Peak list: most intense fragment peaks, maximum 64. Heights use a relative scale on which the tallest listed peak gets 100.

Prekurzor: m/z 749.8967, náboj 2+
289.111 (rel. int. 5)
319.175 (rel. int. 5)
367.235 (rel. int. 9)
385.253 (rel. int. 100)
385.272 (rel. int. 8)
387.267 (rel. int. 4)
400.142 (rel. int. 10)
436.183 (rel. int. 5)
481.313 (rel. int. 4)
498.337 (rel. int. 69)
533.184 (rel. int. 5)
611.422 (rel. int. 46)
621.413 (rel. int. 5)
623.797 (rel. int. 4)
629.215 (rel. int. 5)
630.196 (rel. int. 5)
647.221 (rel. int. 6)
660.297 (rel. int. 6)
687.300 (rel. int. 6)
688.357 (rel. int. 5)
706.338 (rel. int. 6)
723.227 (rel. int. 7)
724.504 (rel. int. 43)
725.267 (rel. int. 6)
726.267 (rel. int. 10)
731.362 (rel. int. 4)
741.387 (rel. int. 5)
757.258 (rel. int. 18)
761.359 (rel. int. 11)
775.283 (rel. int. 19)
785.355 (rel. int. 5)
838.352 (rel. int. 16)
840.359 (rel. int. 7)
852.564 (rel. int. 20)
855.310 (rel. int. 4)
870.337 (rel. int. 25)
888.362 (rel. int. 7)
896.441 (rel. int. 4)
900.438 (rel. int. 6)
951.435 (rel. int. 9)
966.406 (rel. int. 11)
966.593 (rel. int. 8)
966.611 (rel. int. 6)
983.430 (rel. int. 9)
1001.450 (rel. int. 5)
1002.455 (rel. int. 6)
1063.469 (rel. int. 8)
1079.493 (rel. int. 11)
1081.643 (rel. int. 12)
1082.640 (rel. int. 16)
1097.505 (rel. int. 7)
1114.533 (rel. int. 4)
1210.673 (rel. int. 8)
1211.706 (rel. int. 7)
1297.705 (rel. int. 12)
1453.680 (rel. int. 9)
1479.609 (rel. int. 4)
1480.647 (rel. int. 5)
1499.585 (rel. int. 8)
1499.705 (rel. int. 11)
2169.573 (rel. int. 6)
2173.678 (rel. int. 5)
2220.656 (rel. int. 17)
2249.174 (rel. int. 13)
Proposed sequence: SNSEDNQLLLPLR
Probability: 99%
Lower-ranked matches: -
Modified residues: none; Monoisotopic mass: 1497.7787 Da; Explained intensity: 58%; Bonds covered: 9 of 12; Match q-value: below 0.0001; Order not shown by the fragments: S1-N2, P11-R13
Peak identities: 385.25 -> y3 | 498.34 -> y4 | 611.42 -> y5 | 724.50 -> y6 | 852.56 -> y7 | 775.28 -> b7 | 1082.64 -> y9 13C | 1297.71 -> y11 | 1081.64 -> y9 | 400.14 -> b4-H2O | 983.43 -> b9-H2O | 1210.67 -> y10 | 888.36 -> b8 | 1097.51 -> b10-NH3 | 966.61 -> y8 | 647.22 -> b6 | 1002.46 -> b9 13C | 1001.45 -> b9 | 629.22 -> b6-H2O | 533.18 -> b5 | 630.20 -> b6-NH3 | 741.39 -> precursor-NH3++ | 289.11 -> b3 | 481.31 -> y4-NH3 | 1114.53 -> b10

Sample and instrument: The proteins had been digested by trypsin. Run on timsTOF Pro.